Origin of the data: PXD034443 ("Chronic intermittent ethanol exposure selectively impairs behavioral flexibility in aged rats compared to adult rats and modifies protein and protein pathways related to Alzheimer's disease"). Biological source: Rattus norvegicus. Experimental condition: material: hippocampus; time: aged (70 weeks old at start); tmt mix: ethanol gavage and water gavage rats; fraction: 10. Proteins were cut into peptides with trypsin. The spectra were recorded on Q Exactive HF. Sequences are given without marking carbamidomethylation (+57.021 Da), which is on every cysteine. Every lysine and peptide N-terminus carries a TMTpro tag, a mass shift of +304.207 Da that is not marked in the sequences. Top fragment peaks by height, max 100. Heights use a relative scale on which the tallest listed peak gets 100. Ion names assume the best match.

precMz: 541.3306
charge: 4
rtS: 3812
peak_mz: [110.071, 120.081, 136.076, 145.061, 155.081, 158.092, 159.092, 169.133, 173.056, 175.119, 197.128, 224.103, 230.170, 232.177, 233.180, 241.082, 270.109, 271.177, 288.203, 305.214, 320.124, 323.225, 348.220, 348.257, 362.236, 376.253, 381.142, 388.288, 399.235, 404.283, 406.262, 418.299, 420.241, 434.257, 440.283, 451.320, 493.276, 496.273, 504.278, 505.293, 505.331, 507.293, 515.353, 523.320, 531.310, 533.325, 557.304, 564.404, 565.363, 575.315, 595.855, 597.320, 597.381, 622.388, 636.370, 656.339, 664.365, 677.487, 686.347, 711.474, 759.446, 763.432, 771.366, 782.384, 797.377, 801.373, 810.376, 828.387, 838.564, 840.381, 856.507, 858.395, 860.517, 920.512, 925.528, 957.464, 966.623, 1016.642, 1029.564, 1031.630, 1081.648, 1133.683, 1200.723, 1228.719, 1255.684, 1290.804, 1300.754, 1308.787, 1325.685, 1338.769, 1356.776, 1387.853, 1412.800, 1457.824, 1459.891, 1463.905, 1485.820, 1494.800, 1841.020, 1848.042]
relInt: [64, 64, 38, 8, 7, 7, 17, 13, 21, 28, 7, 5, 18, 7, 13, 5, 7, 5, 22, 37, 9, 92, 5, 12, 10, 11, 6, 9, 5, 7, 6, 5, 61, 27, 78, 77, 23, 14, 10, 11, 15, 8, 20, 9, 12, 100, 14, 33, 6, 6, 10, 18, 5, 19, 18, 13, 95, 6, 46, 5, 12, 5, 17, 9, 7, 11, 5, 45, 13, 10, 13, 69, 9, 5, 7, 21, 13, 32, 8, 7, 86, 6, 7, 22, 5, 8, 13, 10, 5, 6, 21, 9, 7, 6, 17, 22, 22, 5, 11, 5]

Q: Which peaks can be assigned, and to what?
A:
ion	m/z
y1	451.320
y2	564.404
y3	677.487
b1	406.262
b2	838.564
b3	966.623
b4	1081.648
b5	1228.719
b6	1356.776
b7	1485.820
b6-18	1338.769
a5	1200.723
a7	1457.824
imm F	120.081
cleaved tag	305.214

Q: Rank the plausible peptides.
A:
  TKQDFQELIK	secure

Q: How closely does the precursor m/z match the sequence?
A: Computed m/z 541.3305, giving +0.2 ppm error.